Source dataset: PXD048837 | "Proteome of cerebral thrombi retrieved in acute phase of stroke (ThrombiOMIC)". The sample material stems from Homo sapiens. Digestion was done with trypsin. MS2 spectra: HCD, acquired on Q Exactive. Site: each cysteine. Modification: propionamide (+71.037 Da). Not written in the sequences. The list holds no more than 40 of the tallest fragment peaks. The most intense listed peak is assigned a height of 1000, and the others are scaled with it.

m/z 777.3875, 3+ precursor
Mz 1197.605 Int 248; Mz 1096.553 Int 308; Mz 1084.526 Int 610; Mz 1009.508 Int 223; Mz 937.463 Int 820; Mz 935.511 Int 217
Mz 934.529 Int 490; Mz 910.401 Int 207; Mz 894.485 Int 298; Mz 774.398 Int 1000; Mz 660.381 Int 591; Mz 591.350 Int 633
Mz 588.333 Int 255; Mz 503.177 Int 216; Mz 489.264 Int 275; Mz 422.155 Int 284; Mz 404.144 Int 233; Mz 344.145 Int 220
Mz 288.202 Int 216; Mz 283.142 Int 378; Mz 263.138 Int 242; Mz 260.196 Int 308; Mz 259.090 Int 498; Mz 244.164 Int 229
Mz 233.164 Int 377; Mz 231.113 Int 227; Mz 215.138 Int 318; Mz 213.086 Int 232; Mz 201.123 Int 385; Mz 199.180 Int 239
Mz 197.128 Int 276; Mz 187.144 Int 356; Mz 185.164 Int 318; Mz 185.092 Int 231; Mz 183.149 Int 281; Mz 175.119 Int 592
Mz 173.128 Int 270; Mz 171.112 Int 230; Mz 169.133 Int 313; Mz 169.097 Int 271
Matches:
1. EEYVLN(deam)DIGVIFYGEVNDIK (80%)
Marked peaks:
Mz 1197.605 Int 248 <y10>; Mz 1096.553 Int 308 <n/a>; Mz 1084.526 Int 610 <y9>; Mz 1009.508 Int 223 <n/a>; Mz 937.463 Int 820 <y8>; Mz 935.511 Int 217 <n/a>
Mz 934.529 Int 490 <n/a>; Mz 910.401 Int 207 <n/a>; Mz 894.485 Int 298 <n/a>; Mz 774.398 Int 1000 <y7>; Mz 660.381 Int 591 <n/a>; Mz 591.350 Int 633 <n/a>
Mz 588.333 Int 255 <y5>; Mz 503.177 Int 216 <n/a>; Mz 489.264 Int 275 <y4>; Mz 422.155 Int 284 <b3>; Mz 404.144 Int 233 <b3-H2O>; Mz 344.145 Int 220 <internal-LN(deam)D>
Mz 288.202 Int 216 <n/a>; Mz 283.142 Int 378 <n/a>; Mz 263.138 Int 242 <n/a>; Mz 260.196 Int 308 <y2>; Mz 259.090 Int 498 <b2>; Mz 244.164 Int 229 <n/a>
Mz 233.164 Int 377 <n/a>; Mz 231.113 Int 227 <n/a>; Mz 215.138 Int 318 <n/a>; Mz 213.086 Int 232 <n/a>; Mz 201.123 Int 385 <n/a>; Mz 199.180 Int 239 <n/a>
Mz 197.128 Int 276 <n/a>; Mz 187.144 Int 356 <n/a>; Mz 185.164 Int 318 <n/a>; Mz 185.092 Int 231 <n/a>; Mz 183.149 Int 281 <n/a>; Mz 175.119 Int 592 <n/a>
Mz 173.128 Int 270 <n/a>; Mz 171.112 Int 230 <n/a>; Mz 169.133 Int 313 <n/a>; Mz 169.097 Int 271 <n/a>